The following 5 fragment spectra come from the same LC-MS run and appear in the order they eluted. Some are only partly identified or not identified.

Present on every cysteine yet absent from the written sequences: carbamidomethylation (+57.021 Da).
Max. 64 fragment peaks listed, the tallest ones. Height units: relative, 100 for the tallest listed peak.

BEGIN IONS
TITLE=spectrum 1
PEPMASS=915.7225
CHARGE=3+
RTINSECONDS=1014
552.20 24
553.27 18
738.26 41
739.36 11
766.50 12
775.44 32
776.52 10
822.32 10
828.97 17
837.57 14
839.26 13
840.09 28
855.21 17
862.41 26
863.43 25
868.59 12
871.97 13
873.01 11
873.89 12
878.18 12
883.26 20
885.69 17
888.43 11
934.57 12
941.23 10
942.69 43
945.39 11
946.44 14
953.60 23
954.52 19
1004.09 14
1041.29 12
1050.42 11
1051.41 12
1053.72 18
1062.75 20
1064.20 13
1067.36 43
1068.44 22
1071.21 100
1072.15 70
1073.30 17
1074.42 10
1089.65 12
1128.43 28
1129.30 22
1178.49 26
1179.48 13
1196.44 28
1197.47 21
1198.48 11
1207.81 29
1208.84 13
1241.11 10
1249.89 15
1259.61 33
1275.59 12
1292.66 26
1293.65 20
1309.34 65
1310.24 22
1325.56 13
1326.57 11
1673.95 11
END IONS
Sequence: KTTCNPCPLGYKEENNTGECCGR (0.99)
Peaks accounted for: 552.20 [y4]; 738.26 [y6]; 739.36 [y6 M+1]; 766.50 [b13-H2O^2+]; 775.44 [b13^2+]; 822.32 [y7-NH3]; 837.57 [y14^2+]; 839.26 [y7]; 840.09 [b14^2+]; 862.41 [b7]; 942.69 [y16^2+]; 1050.42 [y9-NH3]; 1067.36 [y9]; 1068.44 [y9 M+1]; 1071.21 [y18^2+]; 1128.43 [y19^2+]; 1178.49 [y10-H2O]; 1179.48 [y10-H2O M+1]; 1196.44 [y10]; 1197.47 [y10 M+1]; 1292.66 [b11]; 1293.65 [b11 M+1]; 1309.34 [y22^2+]; 1325.56 [y11]; 1326.57 [y11 M+1]

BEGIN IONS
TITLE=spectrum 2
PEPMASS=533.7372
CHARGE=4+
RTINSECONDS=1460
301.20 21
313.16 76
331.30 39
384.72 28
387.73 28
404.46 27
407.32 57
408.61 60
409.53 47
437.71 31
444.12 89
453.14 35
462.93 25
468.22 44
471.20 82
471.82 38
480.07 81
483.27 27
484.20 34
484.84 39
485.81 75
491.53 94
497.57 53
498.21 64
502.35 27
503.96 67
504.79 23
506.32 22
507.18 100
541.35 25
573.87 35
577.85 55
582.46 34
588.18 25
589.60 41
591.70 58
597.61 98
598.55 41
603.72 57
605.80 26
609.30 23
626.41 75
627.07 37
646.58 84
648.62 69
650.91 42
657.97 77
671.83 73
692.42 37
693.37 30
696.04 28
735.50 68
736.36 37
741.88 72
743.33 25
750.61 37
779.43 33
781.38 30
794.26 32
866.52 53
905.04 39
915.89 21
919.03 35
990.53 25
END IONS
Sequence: no reliable match

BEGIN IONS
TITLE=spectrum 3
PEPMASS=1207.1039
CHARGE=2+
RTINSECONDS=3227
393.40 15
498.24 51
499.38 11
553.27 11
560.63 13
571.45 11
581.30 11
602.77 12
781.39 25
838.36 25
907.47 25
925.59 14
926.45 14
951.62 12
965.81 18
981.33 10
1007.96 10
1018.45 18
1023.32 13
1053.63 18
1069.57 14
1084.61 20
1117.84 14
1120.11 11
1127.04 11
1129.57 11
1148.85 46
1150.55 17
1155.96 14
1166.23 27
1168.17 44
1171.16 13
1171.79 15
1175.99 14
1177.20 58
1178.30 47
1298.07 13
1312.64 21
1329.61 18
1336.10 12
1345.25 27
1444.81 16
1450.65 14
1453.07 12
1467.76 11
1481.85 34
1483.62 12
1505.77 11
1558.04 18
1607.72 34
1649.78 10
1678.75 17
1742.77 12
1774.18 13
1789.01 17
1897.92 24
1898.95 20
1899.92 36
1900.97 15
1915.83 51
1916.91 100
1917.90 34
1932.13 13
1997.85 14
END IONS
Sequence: RLIDQYGTHYLQSGSLGGEYR (0.90)
Peaks accounted for: 498.24 [b4]; 499.38 [b4 M+1]; 581.30 [y5]; 781.39 [y7]; 838.36 [y8]; 907.47 [y9-H2O]; 1084.61 [b9]; 1120.11 [b20^2+ or y20-H2O^2+]; 1312.64 [y12-NH3]; 1329.61 [y12]; 1607.72 [y15-NH3]; 1897.92 [y17-H2O]; 1898.95 [y17-H2O M+1]; 1915.83 [y17]

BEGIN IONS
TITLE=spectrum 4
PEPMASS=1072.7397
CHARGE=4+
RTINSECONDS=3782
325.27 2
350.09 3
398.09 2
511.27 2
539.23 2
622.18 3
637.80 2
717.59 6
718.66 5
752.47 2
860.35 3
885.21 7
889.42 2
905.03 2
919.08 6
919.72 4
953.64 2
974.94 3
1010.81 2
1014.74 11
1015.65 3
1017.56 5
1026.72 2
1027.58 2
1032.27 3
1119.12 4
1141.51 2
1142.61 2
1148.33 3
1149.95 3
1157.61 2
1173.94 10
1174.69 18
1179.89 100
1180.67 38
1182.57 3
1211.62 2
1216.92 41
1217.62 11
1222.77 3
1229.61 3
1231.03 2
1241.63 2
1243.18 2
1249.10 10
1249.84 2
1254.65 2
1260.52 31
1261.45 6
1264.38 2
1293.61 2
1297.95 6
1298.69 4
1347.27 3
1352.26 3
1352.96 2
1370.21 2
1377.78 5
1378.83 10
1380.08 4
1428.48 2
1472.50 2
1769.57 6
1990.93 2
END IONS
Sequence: YAYLLQPSQFHGEPCNFSDKEVEDCVTNRPCGSQVR (0.90)
Peaks accounted for: 398.09 [b3]; 511.27 [b4]; 752.47 [b6]; 919.08 [y23^3+]; 1017.56 [y17^2+]; 1173.94 [y30-H2O^3+ or y30-NH3^3+]; 1174.69 [y10]; 1179.89 [y30^3+]; 1211.62 [b10]; 1249.10 [y21^2+]; 1352.26 [y34^3+]; 1428.48 [b24^2+]

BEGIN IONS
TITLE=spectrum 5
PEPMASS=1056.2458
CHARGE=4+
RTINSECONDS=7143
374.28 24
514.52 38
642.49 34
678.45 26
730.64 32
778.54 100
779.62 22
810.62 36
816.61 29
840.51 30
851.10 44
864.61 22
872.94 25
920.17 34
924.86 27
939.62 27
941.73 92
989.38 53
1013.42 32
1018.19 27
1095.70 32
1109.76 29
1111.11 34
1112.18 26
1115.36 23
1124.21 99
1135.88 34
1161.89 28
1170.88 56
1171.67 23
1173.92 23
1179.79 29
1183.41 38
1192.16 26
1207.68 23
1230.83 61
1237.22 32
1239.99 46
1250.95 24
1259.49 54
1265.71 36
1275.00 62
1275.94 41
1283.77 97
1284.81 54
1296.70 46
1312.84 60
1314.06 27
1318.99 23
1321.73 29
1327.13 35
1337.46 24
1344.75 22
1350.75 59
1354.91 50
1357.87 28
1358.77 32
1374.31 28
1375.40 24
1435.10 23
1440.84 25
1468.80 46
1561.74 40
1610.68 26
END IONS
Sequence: TNPTGTQELLDIANYLMEQIQDDCTGDEDYTYLILR (0.90)
Peaks accounted for: 514.52 [y4]; 778.54 [y6]; 779.62 [y6 M+1]; 816.61 [b15^2+]; 941.73 [y7]; 1109.76 [y18^2+]; 1170.88 [b11]; 1173.92 [y19^2+]; 1239.99 [y20^2+]; 1283.77 [b12]; 1284.81 [b12 M+1]; 1354.91 [b13]; 1357.87 [y11]; 1435.10 [y23^2+]; 1440.84 [y12-H2O or a14]; 1468.80 [b14]

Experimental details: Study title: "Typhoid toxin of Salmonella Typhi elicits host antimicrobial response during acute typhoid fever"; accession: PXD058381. Sampled organism(s): Homo sapiens. Plasma immunodepleted of 14 abundant proteins (MARS-14), acetone precipitated, S-Trap trypsin digestion; nanoLC (125 min gradient, C18) on Orbitrap Elite, label-free quantification with MaxQuant. The sample: material: blood plasma, immunodepleted of 14 abundant proteins. For digestion, trypsin was used. Fragment spectra were generated by CID and measured on LTQ Orbitrap Elite. Low-resolution MS/MS; allow 0.5 m/z on fragment masses.